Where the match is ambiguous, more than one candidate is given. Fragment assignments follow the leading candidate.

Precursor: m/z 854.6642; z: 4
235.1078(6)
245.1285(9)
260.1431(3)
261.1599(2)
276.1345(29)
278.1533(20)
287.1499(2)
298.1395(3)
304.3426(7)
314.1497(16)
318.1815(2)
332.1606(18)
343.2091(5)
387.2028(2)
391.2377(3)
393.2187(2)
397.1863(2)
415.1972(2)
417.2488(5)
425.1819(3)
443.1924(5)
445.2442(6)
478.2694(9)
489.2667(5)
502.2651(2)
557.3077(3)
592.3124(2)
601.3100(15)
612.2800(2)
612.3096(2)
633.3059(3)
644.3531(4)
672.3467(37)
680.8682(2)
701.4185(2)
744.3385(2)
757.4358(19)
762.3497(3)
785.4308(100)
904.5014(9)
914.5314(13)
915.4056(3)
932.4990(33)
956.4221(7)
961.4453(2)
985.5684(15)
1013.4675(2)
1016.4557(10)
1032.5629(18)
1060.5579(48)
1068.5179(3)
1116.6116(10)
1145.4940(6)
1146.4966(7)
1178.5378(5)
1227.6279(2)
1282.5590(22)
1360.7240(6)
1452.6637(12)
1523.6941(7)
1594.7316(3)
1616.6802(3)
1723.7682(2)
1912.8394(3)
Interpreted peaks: 235.11 -> internal SF, 260.14 -> y2-H2O, 261.16 -> internal LF, 276.13 -> internal FQ, 278.15 -> y2, 287.15 -> b2-NH3, 298.14 -> internal APE, 314.15 -> internal PSF-H2O, 318.18 -> internal FLG, 332.16 -> internal PSF, 391.24 -> y3, 393.22 -> b7 2+, 445.24 -> internal PSFL, 478.27 -> y4, 502.27 -> internal PSFLG, 592.31 -> y5, 601.31 -> b5, 633.31 -> internal PSFLGM, 644.35 -> a6, 672.35 -> b6, 757.44 -> a7, 762.35 -> y13 2+, 785.43 -> b7, 904.50 -> a8, 915.41 -> y7, 932.50 -> b8, 956.42 -> y17 2+, 1016.46 -> y8, 1032.56 -> a9, 1060.56 -> b9, 1145.49 -> y9, 1146.50 -> y9 13C, 1178.54 -> y21 2+, 1282.56 -> y10, 1452.66 -> y12, 1523.69 -> y13, 1594.73 -> y14, 1723.77 -> y15
Putative peptide: FRAPEALFQPSFLGMEAAGIHETC(cam)YNSIMK
Estimated probability: 99%
Formula: C153H231N39O44S3
Precursor error: +2.3 ppm
Bond coverage: 18 of 29
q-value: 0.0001
Neutral mass: 3414.628 Da
Order not shown by the fragments: F1-E5, P10-L13, G14-M15, G19-I20, C24-Y25, M29-K30

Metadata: Digestion: trypsin. The experiment used Q Exactive as its mass spectrometer.